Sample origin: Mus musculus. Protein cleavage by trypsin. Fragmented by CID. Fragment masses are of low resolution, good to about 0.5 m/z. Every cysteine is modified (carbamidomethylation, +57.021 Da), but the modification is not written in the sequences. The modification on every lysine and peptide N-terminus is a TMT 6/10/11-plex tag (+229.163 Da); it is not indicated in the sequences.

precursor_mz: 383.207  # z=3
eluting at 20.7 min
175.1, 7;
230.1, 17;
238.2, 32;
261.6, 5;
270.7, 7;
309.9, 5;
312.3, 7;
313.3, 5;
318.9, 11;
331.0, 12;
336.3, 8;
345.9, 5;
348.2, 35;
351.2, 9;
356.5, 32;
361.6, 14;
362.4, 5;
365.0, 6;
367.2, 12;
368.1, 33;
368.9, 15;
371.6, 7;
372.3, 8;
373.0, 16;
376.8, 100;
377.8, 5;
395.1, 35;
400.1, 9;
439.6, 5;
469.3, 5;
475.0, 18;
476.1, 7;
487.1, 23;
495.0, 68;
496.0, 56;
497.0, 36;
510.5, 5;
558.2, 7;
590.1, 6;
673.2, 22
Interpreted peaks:
175.1 → y1
238.2 → y3^2+
331.0 → y5^2+
400.1 → b2
475.0 → y3
476.1 → y3 iso1
487.1 → b3 or b7^2+
558.2 → b4
590.1 → y4
673.2 → b5
Proposed sequence: VASADYHR
Probability: 0.98
Mods: only the fixed ones | Elemental formula: C47[13C]4H79N14[15N]O15 | Backbone bonds with an ion: 5 of 7 | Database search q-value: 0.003 | Protein match: Mortality factor 4-like protein 2 (Morf4l2, Q9R0Q4) | Organism: Mus musculus | Precursor neutral mass: 1146.599 Da | Stretches of unproven order: V1-A2, Y6-H7